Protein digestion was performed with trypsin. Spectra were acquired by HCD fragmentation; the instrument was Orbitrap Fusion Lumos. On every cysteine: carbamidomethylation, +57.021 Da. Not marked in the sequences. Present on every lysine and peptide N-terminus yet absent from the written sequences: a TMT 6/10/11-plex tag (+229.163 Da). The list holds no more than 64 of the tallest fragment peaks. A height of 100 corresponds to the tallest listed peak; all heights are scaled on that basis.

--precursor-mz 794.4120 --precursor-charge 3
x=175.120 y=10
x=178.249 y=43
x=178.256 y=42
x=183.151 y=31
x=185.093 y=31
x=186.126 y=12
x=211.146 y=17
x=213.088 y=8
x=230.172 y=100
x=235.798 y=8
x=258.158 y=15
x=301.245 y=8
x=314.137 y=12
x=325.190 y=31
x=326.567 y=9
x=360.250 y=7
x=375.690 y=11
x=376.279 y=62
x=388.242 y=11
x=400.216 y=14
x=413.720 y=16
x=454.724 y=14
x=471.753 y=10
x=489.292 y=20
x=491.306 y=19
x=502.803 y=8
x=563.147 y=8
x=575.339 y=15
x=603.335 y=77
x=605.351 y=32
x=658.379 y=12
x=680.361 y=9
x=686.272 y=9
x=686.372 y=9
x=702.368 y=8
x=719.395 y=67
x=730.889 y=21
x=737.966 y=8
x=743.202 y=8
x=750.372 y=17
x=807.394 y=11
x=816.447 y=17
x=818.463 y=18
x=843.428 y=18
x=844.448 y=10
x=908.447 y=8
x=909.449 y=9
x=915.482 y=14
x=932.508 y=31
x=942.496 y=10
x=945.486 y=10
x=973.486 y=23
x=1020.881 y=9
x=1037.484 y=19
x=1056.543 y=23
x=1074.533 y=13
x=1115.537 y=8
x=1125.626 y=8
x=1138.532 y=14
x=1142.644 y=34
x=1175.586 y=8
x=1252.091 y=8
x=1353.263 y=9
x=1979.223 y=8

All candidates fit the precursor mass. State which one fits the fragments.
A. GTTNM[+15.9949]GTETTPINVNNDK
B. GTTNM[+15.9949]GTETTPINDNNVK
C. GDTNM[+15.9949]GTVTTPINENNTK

A (GTTNM[+15.9949]GTETTPINVNNDK).

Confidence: 0.99
Ion assignments: 376.279: y1, 491.306: y2, 605.351: y3, 719.395: y4, 818.463: y5, 932.508: y6, 1142.644: y8, 388.242: b2, 489.292: b3, 603.335: b4, 750.372: b5, 807.394: b6, 908.447: b7, 1037.484: b8, 1138.532: b9, 702.368: y4-NH3, 915.482: y6-NH3, 1125.626: y8-NH3, 686.372: b5-CH4SO, 844.448: b7-CH4SO, 973.486: b8-CH4SO, 1074.533: b9-CH4SO, 1175.586: b10-CH4SO, 360.250: a2, 575.339: a4, 325.190: internal-PIN, 230.172: tag ion